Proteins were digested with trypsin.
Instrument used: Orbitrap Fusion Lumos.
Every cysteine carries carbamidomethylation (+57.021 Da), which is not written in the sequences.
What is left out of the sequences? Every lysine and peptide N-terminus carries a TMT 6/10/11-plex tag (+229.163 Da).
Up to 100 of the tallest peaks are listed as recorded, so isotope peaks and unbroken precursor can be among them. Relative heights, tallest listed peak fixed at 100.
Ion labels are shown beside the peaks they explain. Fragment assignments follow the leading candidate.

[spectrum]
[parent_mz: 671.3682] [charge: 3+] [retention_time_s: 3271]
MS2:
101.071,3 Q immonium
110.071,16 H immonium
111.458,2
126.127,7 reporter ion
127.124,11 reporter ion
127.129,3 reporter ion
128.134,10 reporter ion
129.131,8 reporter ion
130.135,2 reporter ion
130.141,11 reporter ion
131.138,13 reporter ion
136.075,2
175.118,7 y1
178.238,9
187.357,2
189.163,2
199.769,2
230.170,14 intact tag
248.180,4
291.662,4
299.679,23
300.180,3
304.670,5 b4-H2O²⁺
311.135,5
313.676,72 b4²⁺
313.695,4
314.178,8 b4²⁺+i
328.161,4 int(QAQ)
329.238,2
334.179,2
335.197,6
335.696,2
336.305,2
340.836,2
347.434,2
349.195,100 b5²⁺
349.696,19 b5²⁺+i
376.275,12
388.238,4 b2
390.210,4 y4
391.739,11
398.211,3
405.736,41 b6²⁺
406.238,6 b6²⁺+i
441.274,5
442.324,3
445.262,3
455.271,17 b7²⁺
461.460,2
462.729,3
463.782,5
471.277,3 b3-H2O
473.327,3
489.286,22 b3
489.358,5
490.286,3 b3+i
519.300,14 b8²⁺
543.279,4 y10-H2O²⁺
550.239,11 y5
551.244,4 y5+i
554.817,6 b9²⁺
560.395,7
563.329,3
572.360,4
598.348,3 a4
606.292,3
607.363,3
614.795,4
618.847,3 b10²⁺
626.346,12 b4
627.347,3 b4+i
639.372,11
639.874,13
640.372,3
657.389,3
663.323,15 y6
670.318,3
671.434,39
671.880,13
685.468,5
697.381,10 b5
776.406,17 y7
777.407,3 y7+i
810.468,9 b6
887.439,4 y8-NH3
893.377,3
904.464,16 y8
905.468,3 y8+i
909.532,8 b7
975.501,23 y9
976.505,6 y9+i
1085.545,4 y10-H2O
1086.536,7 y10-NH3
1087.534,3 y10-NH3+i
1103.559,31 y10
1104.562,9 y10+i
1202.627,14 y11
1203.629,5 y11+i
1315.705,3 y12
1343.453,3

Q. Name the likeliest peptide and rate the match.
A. SATHALVQAQLICSGAR
Probability: 99%

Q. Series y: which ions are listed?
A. y1, y4, y5, y6, y7, y8, y9, y10, y11 and y12.